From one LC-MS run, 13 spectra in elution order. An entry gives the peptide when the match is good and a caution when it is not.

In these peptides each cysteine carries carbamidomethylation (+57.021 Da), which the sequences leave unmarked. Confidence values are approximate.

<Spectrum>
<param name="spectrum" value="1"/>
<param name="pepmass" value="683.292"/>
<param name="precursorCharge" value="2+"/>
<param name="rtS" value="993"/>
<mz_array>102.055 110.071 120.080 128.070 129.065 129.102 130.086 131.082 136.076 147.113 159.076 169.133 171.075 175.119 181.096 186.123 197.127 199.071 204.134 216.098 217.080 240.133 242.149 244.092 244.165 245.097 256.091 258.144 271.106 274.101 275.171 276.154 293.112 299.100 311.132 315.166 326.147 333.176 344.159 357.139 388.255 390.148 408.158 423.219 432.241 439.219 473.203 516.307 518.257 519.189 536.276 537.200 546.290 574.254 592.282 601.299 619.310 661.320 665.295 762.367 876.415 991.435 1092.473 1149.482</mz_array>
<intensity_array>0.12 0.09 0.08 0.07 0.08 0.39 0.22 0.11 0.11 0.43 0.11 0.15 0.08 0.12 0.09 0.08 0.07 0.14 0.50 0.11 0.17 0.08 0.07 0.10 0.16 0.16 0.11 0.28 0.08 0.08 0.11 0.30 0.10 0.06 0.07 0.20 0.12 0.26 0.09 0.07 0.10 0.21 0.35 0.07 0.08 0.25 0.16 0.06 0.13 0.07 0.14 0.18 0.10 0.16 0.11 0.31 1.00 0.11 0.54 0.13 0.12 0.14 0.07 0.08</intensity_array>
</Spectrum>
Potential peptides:
  TN(+0.98)GTDNTDNVEGK - high, 99%
Molecular formula: C52H84N16O27
Protein match: Major facilitator superfamily (MFS) profile domain-containing protein (mct-6, O17328)
Position in protein: 360-372
Taxon: Caenorhabditis elegans
Fragment assignments: 204.134 -> y2+; 147.113 -> y1+; 129.102 -> y1-H2O+; 333.176 -> y3+; 130.086 -> y1-NH3+; 315.166 -> y3-H2O+; 217.080 -> b2+; 991.435 -> y9+; 199.071 -> b2-H2O+; 762.367 -> y7+; 102.055 -> imm. E; 876.415 -> y8+; 661.320 -> y6+; 256.091 -> b3-H2O+; 546.290 -> y5+; 432.241 -> y4+; 1149.482 -> y11+; 186.123 -> y2-H2O+; 274.101 -> b3+; 1092.473 -> y10+; 357.139 -> b4-H2O+

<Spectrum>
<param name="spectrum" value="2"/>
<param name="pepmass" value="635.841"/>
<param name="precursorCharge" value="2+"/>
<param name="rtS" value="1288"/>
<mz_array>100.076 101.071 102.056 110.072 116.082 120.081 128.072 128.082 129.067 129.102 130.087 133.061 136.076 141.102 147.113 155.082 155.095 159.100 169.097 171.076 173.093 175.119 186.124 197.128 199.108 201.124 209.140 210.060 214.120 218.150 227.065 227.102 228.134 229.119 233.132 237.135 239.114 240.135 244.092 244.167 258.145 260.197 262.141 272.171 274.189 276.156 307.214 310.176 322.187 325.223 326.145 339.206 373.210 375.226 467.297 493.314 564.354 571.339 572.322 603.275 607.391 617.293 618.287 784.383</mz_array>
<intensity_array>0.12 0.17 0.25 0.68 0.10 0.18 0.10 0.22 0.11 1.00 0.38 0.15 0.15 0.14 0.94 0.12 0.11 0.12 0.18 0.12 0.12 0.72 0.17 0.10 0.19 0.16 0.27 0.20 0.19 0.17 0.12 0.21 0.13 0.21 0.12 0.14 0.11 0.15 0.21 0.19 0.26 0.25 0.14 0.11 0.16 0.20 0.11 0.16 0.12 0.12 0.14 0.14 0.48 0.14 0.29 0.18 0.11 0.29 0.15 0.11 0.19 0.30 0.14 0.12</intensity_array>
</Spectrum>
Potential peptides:
  TSHHALHLPEK selected as M+1 - high, 98%
Molecular formula: C56H88N18O16
Fragment assignments: 129.102 -> y1-H2O+; 147.113 -> y1+; 110.072 -> imm. H; 373.210 -> y3+; 130.087 -> y1-NH3+; 258.145 -> y2-H2O+; 102.056 -> imm. E; 276.156 -> y2+; 326.145 -> b3+; 784.383 -> b7+; 171.076 -> b2-H2O+; 322.187 -> internal HAL

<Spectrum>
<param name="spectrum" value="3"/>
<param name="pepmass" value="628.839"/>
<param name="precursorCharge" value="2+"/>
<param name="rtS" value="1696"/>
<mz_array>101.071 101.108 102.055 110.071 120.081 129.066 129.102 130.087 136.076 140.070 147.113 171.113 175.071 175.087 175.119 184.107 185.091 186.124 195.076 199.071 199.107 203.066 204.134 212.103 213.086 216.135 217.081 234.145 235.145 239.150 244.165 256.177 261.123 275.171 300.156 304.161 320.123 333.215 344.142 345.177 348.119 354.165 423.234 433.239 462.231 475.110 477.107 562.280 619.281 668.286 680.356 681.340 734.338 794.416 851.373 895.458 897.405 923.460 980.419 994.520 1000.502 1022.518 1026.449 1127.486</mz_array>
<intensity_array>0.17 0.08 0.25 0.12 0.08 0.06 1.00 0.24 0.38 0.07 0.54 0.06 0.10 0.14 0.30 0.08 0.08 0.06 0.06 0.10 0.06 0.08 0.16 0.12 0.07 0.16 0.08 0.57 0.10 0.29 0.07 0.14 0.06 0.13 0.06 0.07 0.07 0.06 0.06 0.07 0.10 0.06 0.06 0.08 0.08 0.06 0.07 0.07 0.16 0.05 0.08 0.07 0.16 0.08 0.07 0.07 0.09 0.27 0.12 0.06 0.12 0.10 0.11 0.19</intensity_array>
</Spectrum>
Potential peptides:
  VRPPTENEVSK selected as M+1 - high, 99%
Molecular formula: C53H90N16O19
Protein match: NAD(P) transhydrogenase, mitochondrial (nnt-1, Q18031)
Position in protein: 100-110
Taxon: Caenorhabditis elegans
Fragment assignments: 129.102 -> y1-H2O+; 234.145 -> y2+; 147.113 -> y1+; 239.150 -> b2-NH3+; 923.460 -> b8+; 102.055 -> imm. E; 130.087 -> y1-NH3+; 216.135 -> y2-H2O+; 256.177 -> b2+; 1000.502 -> y9+; 1022.518 -> b9+; 462.231 -> b8++; 101.108 -> imm. K; 794.416 -> b7+; 333.215 -> y3+; 668.286 -> internal PPTENE

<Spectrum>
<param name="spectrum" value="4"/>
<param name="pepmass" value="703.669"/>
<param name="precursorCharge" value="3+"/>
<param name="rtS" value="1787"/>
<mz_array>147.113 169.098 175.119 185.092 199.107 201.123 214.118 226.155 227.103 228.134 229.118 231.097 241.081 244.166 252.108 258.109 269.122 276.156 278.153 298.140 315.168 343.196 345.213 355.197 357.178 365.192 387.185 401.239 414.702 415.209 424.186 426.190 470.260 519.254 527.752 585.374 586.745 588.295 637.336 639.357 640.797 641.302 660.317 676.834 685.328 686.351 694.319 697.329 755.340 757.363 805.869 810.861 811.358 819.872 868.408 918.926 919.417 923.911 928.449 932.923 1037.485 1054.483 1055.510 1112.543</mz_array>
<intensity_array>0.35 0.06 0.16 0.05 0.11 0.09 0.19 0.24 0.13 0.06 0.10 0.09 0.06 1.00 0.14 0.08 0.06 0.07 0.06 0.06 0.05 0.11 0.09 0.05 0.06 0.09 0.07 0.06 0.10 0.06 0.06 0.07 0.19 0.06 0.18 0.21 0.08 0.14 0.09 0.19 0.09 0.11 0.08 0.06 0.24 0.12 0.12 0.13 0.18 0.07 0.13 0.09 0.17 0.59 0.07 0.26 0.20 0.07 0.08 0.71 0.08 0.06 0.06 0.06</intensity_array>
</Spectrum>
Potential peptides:
  ERAERGEPEPEATGEPEPK selected as M+1 - high, 99%
Molecular formula: C87H138N26O35
Protein match: CCHC-type domain-containing protein (CELE_F07E5.5, P91223)
Position in protein: 75-93
Taxon: Caenorhabditis elegans
Fragment assignments: 244.166 -> y2+; 932.923 -> b17++; 819.872 -> b15++; 147.113 -> y1+; 226.155 -> y2-H2O+; 470.260 -> y4+; 755.340 -> b14++; 527.752 -> b9++; 811.358 -> b7-NH3+; 697.329 -> prec-H2O+++; 227.103 -> internal EP; 199.107 -> internal EP-CO; 641.302 -> b11++ isotope; 414.702 -> b7++; 640.797 -> b11++; 810.861 -> b15-H2O++; 1037.485 -> b9-NH3+; 660.317 -> y18+++; 868.408 -> b16++; 923.911 -> b17-H2O++; 757.363 -> y7+; 1054.483 -> b9+; 269.122 -> b2-NH3+; 298.140 -> internal PEA; 355.197 -> y3-H2O+

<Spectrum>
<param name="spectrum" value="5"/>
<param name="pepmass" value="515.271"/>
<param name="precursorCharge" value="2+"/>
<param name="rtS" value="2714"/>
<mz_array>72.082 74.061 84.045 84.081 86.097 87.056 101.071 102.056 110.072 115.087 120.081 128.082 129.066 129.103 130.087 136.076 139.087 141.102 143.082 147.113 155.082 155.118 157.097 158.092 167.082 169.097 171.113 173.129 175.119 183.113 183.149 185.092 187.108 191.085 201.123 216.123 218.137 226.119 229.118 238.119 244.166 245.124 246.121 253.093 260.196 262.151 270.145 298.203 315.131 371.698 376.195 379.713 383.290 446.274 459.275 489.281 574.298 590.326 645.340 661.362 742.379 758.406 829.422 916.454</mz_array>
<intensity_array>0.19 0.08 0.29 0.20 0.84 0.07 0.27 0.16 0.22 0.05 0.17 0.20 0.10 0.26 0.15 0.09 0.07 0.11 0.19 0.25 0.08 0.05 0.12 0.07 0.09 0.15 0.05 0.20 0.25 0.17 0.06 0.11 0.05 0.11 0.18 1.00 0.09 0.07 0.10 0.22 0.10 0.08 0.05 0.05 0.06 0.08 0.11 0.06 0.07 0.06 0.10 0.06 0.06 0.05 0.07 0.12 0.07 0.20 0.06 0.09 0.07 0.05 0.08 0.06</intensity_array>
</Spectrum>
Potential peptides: unidentified

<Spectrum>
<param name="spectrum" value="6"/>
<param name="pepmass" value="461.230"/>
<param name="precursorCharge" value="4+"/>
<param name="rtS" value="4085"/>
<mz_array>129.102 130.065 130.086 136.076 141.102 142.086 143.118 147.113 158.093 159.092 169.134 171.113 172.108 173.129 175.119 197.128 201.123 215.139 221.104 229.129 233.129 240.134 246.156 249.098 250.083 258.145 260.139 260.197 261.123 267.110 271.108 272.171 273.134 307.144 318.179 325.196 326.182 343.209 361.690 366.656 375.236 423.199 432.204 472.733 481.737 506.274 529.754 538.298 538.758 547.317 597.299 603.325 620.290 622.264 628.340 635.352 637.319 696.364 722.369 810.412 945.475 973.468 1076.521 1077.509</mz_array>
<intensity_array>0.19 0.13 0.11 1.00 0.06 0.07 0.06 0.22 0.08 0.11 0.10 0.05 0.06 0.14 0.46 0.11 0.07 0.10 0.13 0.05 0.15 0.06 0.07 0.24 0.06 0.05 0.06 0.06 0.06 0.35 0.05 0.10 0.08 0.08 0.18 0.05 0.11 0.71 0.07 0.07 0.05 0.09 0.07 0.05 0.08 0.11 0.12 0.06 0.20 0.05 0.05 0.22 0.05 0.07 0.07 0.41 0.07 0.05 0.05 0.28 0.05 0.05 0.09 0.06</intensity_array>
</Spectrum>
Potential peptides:
  EHPDRDLVNYPYPAR - high, 99%
Molecular formula: C82H120N24O25
Protein match: ATP synthase F(0) complex subunit B2, mitochondrial (asb-2, Q19126)
Position in protein: 86-100
Taxon: Caenorhabditis elegans
Fragment assignments: 136.076 -> imm. Y; 343.209 -> y3+; 175.119 -> y1+; 267.110 -> b2+; 249.098 -> b2-H2O+; 603.325 -> y5+; 538.758 -> b9++; 233.129 -> internal YP-CO; 529.754 -> b9-H2O++; 506.274 -> y4+; 326.182 -> y3-NH3+; 1076.521 -> b9+; 423.199 -> b7-H2O++; 481.737 -> b8++; 158.093 -> y1-NH3+; 366.656 -> b6-H2O++; 432.204 -> b7++; 246.156 -> y2+; 172.108 -> y3++; 261.123 -> internal YP; 325.196 -> y3-H2O+; 620.290 -> b10++; 472.733 -> b8-H2O++; 229.129 -> y2-NH3+; 597.299 -> internal PDRDL; 696.364 -> internal PDRDLV

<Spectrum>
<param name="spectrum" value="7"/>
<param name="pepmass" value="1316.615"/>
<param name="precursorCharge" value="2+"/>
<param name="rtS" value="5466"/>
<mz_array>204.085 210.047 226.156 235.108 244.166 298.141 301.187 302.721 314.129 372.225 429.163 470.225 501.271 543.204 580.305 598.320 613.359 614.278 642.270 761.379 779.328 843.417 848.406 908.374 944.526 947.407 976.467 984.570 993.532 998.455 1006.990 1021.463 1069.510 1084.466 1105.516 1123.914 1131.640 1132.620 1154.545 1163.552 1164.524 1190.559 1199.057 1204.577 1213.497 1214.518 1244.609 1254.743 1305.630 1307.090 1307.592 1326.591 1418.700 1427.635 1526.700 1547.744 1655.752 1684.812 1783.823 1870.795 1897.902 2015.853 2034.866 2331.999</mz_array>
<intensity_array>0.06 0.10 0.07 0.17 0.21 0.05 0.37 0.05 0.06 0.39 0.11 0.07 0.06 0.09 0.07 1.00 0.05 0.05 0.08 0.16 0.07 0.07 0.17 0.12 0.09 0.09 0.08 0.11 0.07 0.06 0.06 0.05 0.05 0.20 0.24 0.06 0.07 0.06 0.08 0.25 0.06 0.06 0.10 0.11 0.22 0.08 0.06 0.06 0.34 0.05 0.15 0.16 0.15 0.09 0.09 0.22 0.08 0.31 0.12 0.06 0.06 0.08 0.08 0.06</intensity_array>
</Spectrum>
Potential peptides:
  YAAPTDDNVHEITVEQSYPEAGPK selected as M+1 - high, 99%
Molecular formula: C115H171N29O42
Protein match: SUPpressor (sup-36, Q94207)
Position in protein: 73-96
Taxon: Caenorhabditis elegans
Fragment assignments: 598.320 -> y6+; 372.225 -> y4+; 301.187 -> y3+; 1305.630 -> y12+; 1684.812 -> y15+; 1163.552 -> y21++; 1105.516 -> y10+; 1213.497 -> b11+; 1547.744 -> y14+; 244.166 -> y2+; 1084.466 -> b10+; 235.108 -> b2+; 848.406 -> y8+; 761.379 -> y7+; 1326.591 -> b12+; 1307.592 -> prec-NH3++; 1418.700 -> y13+; 1783.823 -> b16+; 429.163 -> internal PTDD; 1204.577 -> y11+; 1199.057 -> y22++; 1526.700 -> b14+; 1427.635 -> b13+; 543.204 -> internal PTDDN; 947.407 -> b9+; 1655.752 -> b15+; 642.270 -> internal PTDDNV; 1154.545 -> y21-H2O++; 976.467 -> y9+; 226.156 -> y2-H2O+; 580.305 -> y6-H2O+; 998.455 -> y18-NH3++; 1190.559 -> y22-NH3++; 1897.902 -> y17+; 1006.990 -> y18++; 501.271 -> y5+; 1307.090 -> prec-H2O++; 298.141 -> internal PEA

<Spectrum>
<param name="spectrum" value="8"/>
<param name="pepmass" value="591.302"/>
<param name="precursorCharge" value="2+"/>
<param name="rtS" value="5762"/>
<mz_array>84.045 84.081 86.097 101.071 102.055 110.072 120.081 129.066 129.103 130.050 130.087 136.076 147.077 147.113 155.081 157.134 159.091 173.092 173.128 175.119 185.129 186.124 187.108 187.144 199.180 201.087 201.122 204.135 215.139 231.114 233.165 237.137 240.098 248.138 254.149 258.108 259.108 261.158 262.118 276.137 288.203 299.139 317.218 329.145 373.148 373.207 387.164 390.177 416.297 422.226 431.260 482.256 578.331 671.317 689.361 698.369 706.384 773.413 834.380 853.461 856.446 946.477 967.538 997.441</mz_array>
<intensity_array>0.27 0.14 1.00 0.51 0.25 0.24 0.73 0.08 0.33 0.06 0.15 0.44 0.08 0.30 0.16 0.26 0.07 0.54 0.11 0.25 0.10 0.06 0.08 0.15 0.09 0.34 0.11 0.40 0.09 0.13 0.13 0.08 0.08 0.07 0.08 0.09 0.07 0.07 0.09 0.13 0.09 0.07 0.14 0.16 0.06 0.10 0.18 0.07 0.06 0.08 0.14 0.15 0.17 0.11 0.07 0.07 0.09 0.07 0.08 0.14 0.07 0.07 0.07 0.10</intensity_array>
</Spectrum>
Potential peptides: no reliable match

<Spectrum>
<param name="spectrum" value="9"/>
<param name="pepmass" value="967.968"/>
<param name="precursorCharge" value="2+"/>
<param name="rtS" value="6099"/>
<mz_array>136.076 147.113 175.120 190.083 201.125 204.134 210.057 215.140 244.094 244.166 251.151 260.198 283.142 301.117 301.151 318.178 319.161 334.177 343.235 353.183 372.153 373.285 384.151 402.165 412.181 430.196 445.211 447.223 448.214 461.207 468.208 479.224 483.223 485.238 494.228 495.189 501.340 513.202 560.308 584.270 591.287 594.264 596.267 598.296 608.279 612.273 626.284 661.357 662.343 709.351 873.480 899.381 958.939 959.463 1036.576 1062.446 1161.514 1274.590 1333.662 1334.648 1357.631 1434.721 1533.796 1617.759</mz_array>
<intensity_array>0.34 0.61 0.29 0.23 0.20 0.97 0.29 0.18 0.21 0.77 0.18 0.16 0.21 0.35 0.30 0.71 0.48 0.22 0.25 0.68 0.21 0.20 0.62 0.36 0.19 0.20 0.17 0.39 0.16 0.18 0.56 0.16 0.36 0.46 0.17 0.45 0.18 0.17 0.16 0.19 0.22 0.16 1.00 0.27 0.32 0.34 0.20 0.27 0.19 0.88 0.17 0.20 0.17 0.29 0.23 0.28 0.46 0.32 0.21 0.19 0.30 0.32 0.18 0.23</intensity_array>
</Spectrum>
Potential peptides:
  N(+0.98)GQTVTCHYVLTLENGK - high, 98%
Molecular formula: C82H131N23O29S
Fragment assignments: 204.134 -> y2+; 709.351 -> y12-NH3++; 318.178 -> y3+; 384.151 -> b4-H2O+; 147.113 -> y1+; 1161.514 -> b10+; 447.223 -> y4+; 483.223 -> b5-H2O+; 402.165 -> b4+; 301.117 -> b3+; 136.076 -> imm. Y; 1434.721 -> y12+; 1274.590 -> b11+; 1357.631 -> b12-H2O+; 301.151 -> y3-NH3+; 959.463 -> prec-NH3++; 1062.446 -> b9+; 661.357 -> y6+; 1617.759 -> b14+; 1036.576 -> y9+; 244.094 -> internal EN; 1333.662 -> y11+; 899.381 -> b8+; 430.196 -> y4-NH3+; 201.125 -> internal TV; 584.270 -> b6-H2O+; 1533.796 -> y13+; 215.140 -> internal LT; 560.308 -> y5+

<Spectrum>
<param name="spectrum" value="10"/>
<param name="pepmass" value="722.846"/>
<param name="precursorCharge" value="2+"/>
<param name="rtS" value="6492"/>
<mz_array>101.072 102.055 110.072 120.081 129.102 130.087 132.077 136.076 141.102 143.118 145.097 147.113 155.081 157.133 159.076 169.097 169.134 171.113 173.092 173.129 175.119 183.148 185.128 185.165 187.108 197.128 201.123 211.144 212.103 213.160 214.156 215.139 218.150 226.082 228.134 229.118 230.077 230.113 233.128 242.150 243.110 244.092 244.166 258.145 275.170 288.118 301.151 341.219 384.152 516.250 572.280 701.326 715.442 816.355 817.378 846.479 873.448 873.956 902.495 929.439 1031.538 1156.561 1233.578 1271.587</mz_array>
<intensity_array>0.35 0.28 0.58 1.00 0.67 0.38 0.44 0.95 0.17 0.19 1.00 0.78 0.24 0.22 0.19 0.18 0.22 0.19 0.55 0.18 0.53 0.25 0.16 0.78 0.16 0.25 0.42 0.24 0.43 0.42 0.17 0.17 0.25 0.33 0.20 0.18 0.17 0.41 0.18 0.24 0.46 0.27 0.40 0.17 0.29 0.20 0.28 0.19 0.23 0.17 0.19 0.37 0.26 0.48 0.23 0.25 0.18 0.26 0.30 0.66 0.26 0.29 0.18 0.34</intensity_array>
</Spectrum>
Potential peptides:
  TADGGIIDEYSFR selected as M+1 - high, 99%
Molecular formula: C63H94N16O23
Protein match: Fibrinogen C-terminal domain-containing protein (C49C8.5, Q18705)
Position in protein: 116-128
Taxon: Caenorhabditis elegans
Fragment assignments: 120.081 -> imm. F; 145.097 -> a2+; 136.076 -> imm. Y; 929.439 -> y7+; 173.092 -> b2+; 175.119 -> y1+; 816.355 -> y6+; 701.326 -> y5+; 1271.587 -> y11+; 1156.561 -> y10+; 102.055 -> imm. E; 244.092 -> internal ADG; 155.081 -> b2-H2O+; 384.152 -> b5-H2O+; 228.134 -> internal GGI; 288.118 -> b3+; 341.219 -> internal GGII; 572.280 -> y4+; 230.077 -> internal DGG

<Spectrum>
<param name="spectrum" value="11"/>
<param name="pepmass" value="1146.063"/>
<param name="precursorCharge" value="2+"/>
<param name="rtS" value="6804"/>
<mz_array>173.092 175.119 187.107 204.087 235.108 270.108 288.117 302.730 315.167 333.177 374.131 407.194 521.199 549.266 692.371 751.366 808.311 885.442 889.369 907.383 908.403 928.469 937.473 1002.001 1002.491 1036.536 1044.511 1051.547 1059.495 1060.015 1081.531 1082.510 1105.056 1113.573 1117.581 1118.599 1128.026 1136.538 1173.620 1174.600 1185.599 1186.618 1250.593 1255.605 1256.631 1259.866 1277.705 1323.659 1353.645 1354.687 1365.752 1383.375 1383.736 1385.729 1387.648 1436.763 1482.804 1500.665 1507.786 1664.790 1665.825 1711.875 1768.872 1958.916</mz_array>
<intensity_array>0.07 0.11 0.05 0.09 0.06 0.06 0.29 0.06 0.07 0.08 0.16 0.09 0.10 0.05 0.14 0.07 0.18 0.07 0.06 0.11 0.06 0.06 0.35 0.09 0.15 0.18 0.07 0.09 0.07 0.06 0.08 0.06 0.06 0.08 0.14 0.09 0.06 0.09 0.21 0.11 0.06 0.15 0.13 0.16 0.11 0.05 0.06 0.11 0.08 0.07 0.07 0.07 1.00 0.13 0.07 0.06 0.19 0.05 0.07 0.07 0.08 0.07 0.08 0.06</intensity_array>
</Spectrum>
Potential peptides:
  TADFSGNDVPLHVSVRFDEGK selected as M+1 - high, 99%
Molecular formula: C100H152N28O34
Fragment assignments: 1383.736 -> y12+; 937.473 -> y8+; 288.117 -> b3+; 1482.804 -> y13+; 1036.536 -> y9+; 808.311 -> b8+; 374.131 -> internal SGND; 692.371 -> y12++; 907.383 -> b9+; 1136.538 -> prec-H2O++; 1002.001 -> y18++; 333.177 -> y3+; 1768.872 -> y16+; 1353.645 -> b13+; 751.366 -> y6+; 173.092 -> b2+; 315.167 -> y3-H2O+; 1711.875 -> y15+; 928.469 -> y17++; 235.108 -> internal FS; 270.108 -> b3-H2O+; 889.369 -> b9-H2O+; 187.107 -> y2-NH3+

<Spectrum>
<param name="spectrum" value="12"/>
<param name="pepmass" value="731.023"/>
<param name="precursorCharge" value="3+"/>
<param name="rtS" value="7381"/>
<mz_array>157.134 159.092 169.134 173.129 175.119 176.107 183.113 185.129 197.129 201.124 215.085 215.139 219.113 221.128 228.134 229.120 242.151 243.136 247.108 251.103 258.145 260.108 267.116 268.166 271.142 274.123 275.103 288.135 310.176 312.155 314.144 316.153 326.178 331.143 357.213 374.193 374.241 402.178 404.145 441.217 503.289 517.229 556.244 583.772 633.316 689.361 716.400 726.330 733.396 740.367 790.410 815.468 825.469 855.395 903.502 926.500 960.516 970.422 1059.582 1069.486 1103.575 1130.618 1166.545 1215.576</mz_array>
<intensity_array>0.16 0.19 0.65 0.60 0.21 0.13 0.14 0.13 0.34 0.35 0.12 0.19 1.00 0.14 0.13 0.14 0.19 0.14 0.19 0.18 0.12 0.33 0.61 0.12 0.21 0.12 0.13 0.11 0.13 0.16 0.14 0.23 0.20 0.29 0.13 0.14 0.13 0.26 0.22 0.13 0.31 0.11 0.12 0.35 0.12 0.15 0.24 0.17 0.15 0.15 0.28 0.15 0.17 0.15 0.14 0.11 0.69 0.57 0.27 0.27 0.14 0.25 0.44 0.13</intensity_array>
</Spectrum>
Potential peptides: unidentified

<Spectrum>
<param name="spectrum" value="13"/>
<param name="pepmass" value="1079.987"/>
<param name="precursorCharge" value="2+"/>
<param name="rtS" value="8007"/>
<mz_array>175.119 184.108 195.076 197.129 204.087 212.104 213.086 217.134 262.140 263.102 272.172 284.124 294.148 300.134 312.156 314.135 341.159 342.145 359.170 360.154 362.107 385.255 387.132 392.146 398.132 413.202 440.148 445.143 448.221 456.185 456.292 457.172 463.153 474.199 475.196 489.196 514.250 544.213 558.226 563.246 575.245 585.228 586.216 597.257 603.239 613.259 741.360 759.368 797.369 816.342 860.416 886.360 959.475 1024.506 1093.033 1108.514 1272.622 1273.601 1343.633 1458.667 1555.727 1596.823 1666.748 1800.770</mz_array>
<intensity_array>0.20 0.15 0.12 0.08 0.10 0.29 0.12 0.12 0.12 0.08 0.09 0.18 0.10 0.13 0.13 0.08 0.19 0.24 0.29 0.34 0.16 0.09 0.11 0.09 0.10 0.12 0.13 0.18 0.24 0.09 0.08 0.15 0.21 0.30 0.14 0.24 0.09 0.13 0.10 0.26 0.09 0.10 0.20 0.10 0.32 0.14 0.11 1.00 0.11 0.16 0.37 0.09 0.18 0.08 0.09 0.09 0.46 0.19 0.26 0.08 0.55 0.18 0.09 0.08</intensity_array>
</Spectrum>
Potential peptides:
  NPFDEPDAPTDVTPVDWDK selected as M+1 - high, 99%
Molecular formula: C96H136N22O35
Protein match: Twitchin (unc-22, Q23551)
Position in protein: 3752-3770
Taxon: Caenorhabditis elegans
Fragment assignments: 759.368 -> y6+; 1555.727 -> y14+; 1272.622 -> y11+; 860.416 -> y7+; 360.154 -> internal PFD; 603.239 -> b5+; 474.199 -> b4+; 359.170 -> b3+; 212.104 -> b2+; 563.246 -> y4+; 489.196 -> internal PFDE; 342.145 -> b3-NH3+; 448.221 -> y3+; 586.216 -> b5-NH3+; 341.159 -> b3-H2O+; 959.475 -> y8+; 284.124 -> internal PDA; 184.108 -> a2+; 457.172 -> b4-NH3+; 613.259 -> internal PVDWD; 312.156 -> internal PVD; 413.202 -> internal PTDV; 262.140 -> y2+; 195.076 -> b2-NH3+; 213.086 -> internal PD; 741.360 -> y6-H2O+; 585.228 -> b5-H2O+; 514.250 -> internal PTDVT; 575.245 -> a5+; 392.146 -> internal FDE; 886.360 -> b8+; 1666.748 -> y15-H2O+; 456.185 -> b4-H2O+; 1458.667 -> y13+; 314.135 -> internal PTD; 263.102 -> internal FD; 197.129 -> internal PV

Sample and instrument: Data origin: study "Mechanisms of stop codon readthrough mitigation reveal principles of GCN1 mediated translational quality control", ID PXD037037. Species in the dataset: Caenorhabditis elegans and Homo sapiens. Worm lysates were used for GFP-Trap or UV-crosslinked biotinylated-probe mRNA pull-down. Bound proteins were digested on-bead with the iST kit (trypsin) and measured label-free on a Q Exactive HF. Enzyme used for proteolysis: trypsin. The fragmentation method was HCD, and the measurements were made on Q Exactive HF.